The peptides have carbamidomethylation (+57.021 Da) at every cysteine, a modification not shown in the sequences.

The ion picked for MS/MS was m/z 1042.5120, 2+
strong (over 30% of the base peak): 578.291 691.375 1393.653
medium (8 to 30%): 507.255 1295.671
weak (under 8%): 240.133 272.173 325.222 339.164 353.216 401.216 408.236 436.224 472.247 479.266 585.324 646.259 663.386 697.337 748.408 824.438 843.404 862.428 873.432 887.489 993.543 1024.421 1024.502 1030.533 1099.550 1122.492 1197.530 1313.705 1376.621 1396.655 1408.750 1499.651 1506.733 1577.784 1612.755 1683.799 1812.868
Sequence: (-17.03)-QQVPAAIPVS(+79.97)PANYIAEPR (almost certain)
PTMs: cyclisation to pyroglutamate on the N-terminus and phosphorylation on S10; Elemental formula: C91H143N24O30P; Calculated mass: 2083.0140 Da; Mass error: -2.2 ppm; Share of listed intensity explained: 94%; Backbone bonds with an ion: 13 of 18; Precursor neutral mass: 2083.009 Da
Interpreted peaks:
| m/z | ion |
|---|---|
| 240.133 | PAA internal |
| 272.173 | y2 |
| 339.164 | b3 |
| 353.216 | PAAI internal |
| 401.216 | y3 |
| 436.224 | b4 |
| 472.247 | y4 |
| 507.255 | b5 |
| 578.291 | b6 |
| 585.324 | y5 |
| 646.259 | PVS(+79.97)PAN internal |
| 663.386 | a7 |
| 691.375 | b7 |
| 697.337 | y12++ |
| 748.408 | y6 |
| 824.438 | y16-H3PO4++ |
| 862.428 | y7 |
| 873.432 | y16++ |
| 887.489 | b9 |
| 993.543 | precursor-H3PO4++ |
| 1030.533 | y9 |
| 1099.550 | y10-H3PO4 |
| 1197.530 | y10 |
| 1295.671 | y12-H3PO4 |
| 1376.621 | y12-NH3 |
| 1393.653 | y12 |
| 1408.750 | y13-H3PO4 |
| 1506.733 | y13 |
| 1577.784 | y14 |
| 1612.755 | b15 |
| 1683.799 | b16 |
| 1812.868 | b17 |

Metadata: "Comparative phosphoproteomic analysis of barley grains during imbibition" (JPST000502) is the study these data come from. Experimental condition: organism: Hordeum vulgare; strain: Golden Promise; material: embryo; extract: phosphopeptide enrichment (HAMMOC, titania). The digest was prepared with trypsin. Which instrument? TripleTOF 5600.